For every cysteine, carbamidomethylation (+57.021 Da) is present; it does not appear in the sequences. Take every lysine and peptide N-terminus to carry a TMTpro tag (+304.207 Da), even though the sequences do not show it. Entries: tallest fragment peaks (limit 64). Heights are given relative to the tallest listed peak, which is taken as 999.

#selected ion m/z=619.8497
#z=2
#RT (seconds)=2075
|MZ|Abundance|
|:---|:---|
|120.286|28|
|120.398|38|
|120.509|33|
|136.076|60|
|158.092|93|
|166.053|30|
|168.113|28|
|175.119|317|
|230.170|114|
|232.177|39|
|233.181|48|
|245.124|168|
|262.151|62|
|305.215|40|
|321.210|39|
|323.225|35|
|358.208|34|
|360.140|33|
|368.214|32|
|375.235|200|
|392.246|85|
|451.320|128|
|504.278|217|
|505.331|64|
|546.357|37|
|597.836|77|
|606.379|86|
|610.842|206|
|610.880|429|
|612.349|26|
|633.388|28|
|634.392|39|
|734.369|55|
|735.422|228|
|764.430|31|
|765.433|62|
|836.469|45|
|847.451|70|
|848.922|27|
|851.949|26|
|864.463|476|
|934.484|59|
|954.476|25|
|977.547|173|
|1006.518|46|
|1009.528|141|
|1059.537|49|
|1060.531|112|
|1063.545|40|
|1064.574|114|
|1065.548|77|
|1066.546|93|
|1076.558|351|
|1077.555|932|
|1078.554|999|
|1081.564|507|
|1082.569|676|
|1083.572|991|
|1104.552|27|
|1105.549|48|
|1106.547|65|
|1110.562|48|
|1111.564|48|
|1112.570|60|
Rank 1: SLTEEISR
Confidence: very high, 99%
Close rivals: none close
Modifications: only the fixed ones
Chemical formula: C46[13C]7H92N12[15N]2O19
Intensity explained: 29%
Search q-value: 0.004
From protein: Protein ERGIC-53 (Lman1, Q9D0F3)
Location: 373-380
Taxon: Mus musculus
Specificity: one end was not made by the enzyme
Residues whose order the peaks leave open: none
Fragment assignments: 864.463 [b5], 175.119 [y1], 735.422 [b4], 504.278 [y4], 610.842 [parent-H2O++], 375.235 [y3], 977.547 [b6], 245.124 [y2-NH3], 1064.574 [b7], 158.092 [y1-NH3], 606.379 [b3], 392.246 [b1], 847.451 [y7], 505.331 [b2], 262.151 [y2], 734.369 [y6], 836.469 [a5], 305.215 [tag ion], 358.208 [y3-NH3], 360.140 [int. TEE]

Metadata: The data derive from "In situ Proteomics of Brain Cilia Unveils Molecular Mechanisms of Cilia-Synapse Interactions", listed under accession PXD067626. The material is from Mus musculus. Sample conditions: extract: streptavidin-enriched biotinylated proteins; fraction: fraction 3. Protease used: trypsin. The technique used to fragment the peptides was HCD.